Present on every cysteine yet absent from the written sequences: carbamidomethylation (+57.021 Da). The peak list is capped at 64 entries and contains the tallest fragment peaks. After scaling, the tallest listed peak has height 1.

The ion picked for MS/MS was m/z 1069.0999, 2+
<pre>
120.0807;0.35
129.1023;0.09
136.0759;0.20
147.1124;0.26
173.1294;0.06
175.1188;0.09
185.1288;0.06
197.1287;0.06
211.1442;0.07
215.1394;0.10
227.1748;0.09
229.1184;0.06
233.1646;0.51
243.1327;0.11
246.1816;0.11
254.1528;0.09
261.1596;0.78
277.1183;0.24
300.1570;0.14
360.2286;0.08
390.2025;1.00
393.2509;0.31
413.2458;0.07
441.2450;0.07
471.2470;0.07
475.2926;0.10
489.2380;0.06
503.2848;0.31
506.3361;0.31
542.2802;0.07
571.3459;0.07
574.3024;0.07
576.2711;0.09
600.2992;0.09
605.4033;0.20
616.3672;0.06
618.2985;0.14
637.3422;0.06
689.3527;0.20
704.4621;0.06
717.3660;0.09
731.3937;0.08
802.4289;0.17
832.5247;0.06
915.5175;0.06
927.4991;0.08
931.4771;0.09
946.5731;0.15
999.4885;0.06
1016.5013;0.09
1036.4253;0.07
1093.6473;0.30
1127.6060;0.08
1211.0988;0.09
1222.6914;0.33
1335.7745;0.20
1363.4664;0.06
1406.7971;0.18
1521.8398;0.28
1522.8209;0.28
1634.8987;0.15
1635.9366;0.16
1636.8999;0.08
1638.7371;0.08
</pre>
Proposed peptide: LFELLDALEFNQVVIFVK - 99%
Modified residues: none
Formula: C104H161N21O27
Calculated monoisotopic mass: 2136.1871 Da
Mass error: -0.9 ppm
Bonds covered: 16 of 17
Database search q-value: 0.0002
Observed mass: 2136.185 Da
Annotation: F immonium 120.0807; y1-H2O 129.1023; y1 147.1124; internal AL 185.1288; internal EL-CO 215.1394; internal LL 227.1748; internal LD 229.1184; a2 233.1646; internal EL 243.1327; y2 246.1816; b2 261.1596; internal FE 277.1183; internal LDA 300.1570; internal VIF 360.2286; b3 390.2025; y3 393.2509; internal NQVV 441.2450; internal ELLD 471.2470; a4 475.2926; b4 503.2848; y4 506.3361; y5 605.4033; b5 616.3672; y6 704.4621; b6 731.3937; b7 802.4289; y7 832.5247; b8 915.5175; y8 946.5731; y9 1093.6473; y10 1222.6914; y11 1335.7745; y12 1406.7971; y13 1521.8398; y14 1634.8987

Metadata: Peptides were generated by digestion with trypsin. The mass spectrometer used for acquisition was Q Exactive HF.